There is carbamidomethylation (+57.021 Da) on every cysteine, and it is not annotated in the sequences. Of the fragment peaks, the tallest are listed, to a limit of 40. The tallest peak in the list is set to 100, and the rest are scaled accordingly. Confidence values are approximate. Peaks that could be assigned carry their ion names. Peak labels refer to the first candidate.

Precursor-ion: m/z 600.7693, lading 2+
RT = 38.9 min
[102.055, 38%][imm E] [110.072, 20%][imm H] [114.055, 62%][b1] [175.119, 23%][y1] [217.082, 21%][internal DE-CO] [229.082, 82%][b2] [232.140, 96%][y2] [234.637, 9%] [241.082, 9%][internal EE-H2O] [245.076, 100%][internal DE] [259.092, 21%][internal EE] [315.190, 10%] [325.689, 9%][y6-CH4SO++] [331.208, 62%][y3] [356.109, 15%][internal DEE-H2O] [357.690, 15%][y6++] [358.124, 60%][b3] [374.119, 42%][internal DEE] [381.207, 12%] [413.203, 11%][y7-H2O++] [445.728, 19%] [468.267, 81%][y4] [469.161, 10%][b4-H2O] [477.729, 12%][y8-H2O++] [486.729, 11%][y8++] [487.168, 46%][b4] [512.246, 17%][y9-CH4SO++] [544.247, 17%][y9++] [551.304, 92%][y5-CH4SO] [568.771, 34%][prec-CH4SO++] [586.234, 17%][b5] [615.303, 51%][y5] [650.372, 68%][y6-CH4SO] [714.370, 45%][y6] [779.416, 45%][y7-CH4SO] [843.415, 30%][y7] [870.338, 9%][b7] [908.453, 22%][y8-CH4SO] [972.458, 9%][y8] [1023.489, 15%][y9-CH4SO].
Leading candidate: [Acetyl]-ADEEVM[Oxidation]HVGR, 99%
Modifications: acetylation on the N-terminus and oxidation on M6 | Matched intensity: 96% | Backbone bonds with an ion: 9 of 9 | Species: Chlorella vulgaris | Observed mass: 1199.524 Da | Order taken from the database: none

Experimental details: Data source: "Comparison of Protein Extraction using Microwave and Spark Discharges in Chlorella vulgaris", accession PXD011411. The sample was taken from Chlorella vulgaris. Sample conditions: material: whole cells; treatment: spark discharge; extract: pellet; time: directly processed. The enzyme used for digestion was trypsin. Precursors were fragmented using HCD; instrument: Q Exactive.